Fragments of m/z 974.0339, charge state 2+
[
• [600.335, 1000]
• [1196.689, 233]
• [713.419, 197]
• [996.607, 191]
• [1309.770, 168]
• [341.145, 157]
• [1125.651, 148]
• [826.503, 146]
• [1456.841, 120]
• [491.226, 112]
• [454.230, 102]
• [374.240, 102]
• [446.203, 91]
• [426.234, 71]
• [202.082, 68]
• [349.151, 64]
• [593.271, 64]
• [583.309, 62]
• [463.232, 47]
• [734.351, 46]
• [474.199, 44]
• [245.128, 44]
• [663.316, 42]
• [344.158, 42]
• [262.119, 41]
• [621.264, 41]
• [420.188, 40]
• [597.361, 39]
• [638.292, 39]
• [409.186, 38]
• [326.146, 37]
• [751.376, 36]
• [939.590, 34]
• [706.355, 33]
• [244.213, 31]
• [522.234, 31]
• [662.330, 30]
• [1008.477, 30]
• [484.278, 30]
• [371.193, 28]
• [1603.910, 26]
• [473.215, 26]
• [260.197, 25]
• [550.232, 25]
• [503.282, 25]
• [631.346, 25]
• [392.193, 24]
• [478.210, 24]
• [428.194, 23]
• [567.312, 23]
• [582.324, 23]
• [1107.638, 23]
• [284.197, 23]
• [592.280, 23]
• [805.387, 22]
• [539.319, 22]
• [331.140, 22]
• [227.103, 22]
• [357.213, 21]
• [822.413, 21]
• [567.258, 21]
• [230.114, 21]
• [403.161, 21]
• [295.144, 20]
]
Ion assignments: 260.197 = y2+; 374.240 = y3+; 503.282 = y4+; 600.335 = y5+; 713.419 = y6+; 826.503 = y7+; 939.590 = y8+; 996.607 = y9+; 1125.651 = y10+; 1196.689 = y11+; 1309.770 = y12+; 1456.841 = y13+; 1603.910 = y14+; 230.114 = b3+; 344.158 = b4+; 491.226 = b5+; 638.292 = b6+; 751.376 = b7+; 822.413 = b8+; 1008.477 = b10+; 357.213 = y3-NH3+; 582.324 = y5-H2O+; 583.309 = y5-NH3+; 1107.638 = y10-H2O+; 326.146 = b4-H2O+; 473.215 = b5-H2O+; 474.199 = b5-NH3+; 621.264 = b6-NH3+; 734.351 = b7-NH3+; 805.387 = b8-NH3+; 463.232 = a5+; 202.082 = internal SN; 227.103 = internal PE; 262.119 = internal NF; 284.197 = internal GIL; 295.144 = internal FF; 331.140 = internal SNF-H2O; 341.145 = internal PEN; 349.151 = internal SNF; 371.193 = internal LAEG; 409.186 = internal NFF; 420.188 = internal ASNF; 454.230 = internal LPEN
Top candidate: AASNFFLAEGILLPENIK
Certainty: 99%
PTMs: none
Formula: C91H143N21O26
Precursor error: +1.0 ppm
Cleavages seen: 14 of 17
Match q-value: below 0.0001
Stretches of unproven order: A1-S3, I17-K18

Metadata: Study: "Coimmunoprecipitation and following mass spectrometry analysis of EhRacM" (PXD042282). Source organism: Entamoeba histolytica HM-1:IMSS. The study asks which proteins bind the Rho small GTPase EhRacM, a negative regulator of macropinocytosis in Entamoeba histolytica. HA-tagged EhRacM and an empty HA vector (mock) were expressed in trophozoites, crosslinked, and immunoprecipitated with anti-HA. Three independent co-IP pairs were analysed by shotgun proteomics. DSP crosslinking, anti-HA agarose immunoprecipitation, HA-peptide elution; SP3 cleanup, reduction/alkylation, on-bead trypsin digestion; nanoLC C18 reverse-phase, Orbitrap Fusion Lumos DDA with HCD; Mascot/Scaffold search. The sample was digested using trypsin. The instrument in this experiment was Orbitrap Fusion Lumos.